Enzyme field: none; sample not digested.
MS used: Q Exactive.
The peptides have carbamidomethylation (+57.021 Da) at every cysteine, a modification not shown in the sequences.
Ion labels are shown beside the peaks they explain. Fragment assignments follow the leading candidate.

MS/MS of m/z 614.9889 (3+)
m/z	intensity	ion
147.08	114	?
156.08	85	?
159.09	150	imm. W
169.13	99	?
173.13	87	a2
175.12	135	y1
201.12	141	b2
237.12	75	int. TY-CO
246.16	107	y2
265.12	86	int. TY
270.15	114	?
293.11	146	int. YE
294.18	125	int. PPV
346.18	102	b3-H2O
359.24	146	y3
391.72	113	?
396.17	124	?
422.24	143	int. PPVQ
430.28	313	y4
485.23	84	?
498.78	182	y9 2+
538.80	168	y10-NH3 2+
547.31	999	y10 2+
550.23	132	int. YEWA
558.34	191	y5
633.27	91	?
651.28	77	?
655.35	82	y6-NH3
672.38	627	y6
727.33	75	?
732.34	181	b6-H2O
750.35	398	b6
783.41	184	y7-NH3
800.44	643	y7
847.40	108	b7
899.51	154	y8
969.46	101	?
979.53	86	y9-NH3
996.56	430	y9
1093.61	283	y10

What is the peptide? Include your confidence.
VTYEWAPPVQNQALAR
Reliability: 99%